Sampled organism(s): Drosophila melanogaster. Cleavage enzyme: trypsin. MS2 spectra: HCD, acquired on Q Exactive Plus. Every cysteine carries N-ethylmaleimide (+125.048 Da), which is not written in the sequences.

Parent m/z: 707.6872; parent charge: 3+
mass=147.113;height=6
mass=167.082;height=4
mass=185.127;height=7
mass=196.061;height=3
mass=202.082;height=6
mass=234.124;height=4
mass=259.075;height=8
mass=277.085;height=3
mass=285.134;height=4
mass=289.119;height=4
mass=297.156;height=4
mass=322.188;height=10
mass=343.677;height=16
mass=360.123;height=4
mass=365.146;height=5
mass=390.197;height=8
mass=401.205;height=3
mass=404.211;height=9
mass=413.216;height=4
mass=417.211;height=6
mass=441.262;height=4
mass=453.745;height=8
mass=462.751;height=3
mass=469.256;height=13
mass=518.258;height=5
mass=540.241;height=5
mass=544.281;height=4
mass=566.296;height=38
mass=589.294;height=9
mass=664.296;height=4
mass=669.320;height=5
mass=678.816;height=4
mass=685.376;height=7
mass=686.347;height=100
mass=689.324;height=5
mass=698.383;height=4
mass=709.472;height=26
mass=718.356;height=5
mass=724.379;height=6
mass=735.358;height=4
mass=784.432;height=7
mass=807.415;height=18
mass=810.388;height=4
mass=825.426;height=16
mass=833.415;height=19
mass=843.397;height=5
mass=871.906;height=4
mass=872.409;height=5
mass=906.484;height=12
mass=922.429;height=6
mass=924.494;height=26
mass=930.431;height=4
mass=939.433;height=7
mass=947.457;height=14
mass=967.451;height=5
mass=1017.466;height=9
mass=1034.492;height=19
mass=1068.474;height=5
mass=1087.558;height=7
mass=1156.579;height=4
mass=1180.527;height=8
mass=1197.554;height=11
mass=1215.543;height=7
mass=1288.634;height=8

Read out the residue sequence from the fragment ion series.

From precursor m/z 707.6872 and charge 3+, the neutral mass comes to 2120.040 Da.

y series, C-terminal end first, starting from the mass of water plus a proton (19.018):
y1 147.113: +128.095 = K
y3 390.197: +243.084 = tentatively D + Q, or E + N, or G + W, order unknown
y4 518.258: +128.061 = Q
y5 589.294: +71.036 = A
y6 686.347: +97.053 = P
y7 833.415: +147.068 = F
y8 947.457: +114.042 = N
y9 1034.492: +87.035 = S
y10 1197.554: +163.062 = Y
Subtract the last y ion from the whole peptide (MH+): 923.49 = unidentified residues

Start at 1.007 (a proton) and follow the b series from the N-terminus:
b2 185.127: +184.120 = tentatively A + L/I, order unknown
b3 322.188: +137.061 = H
b4 469.256: +147.068 = F
b? 724.379: +255.123 = unidentified residues
b? 825.426: +101.047 = T
b? 924.494: +99.068 = V
b? 1087.558: +163.064 = Y
b? 1288.634: +201.076 = tentatively N + S, order unknown

What the steps support is <gap 184.120>HF<gap 255.123>TVYSNFPAQ<gap 243.084>K; they leave the rest open.

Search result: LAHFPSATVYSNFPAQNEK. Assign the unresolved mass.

LA accounts for the 184.120 gap (calc. 184.121).
PSA accounts for the 255.123 gap (calc. 255.122).
NE accounts for the 243.084 gap (calc. 243.086).
Whole peptide: calculated 2120.033 Da, measured 2120.040.

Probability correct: 99%
Assigned peaks: y1 = 147.113, y3 = 390.197, y4 = 518.258, y5 = 589.294, y6 = 686.347, y6^2+ = 343.677, y7 = 833.415, y7^2+ = 417.211, y8 = 947.457, y9 = 1034.492, y10 = 1197.554, b2 = 185.127, b3 = 322.188, b4 = 469.256, b7 = 724.379, b8 = 825.426, b8^2+ = 413.216, b9 = 924.494, b9^2+ = 462.751, b10 = 1087.558, b10^2+ = 544.281, b12 = 1288.634, b13^2+ = 718.356, y6-17 = 669.320, y8-17 = 930.431, y9-17 = 1017.466, y10-17 = 1180.527, b8-18 = 807.415, b8-18^2+ = 404.211, b9-18 = 906.484, b9-18^2+ = 453.745, b11-18 = 1156.579, a4 = 441.262, int(SN) = 202.082, int(HF) = 285.134, int(PAQ) = 297.156, int(YSN) = 365.146, int(PAQNE) = 540.241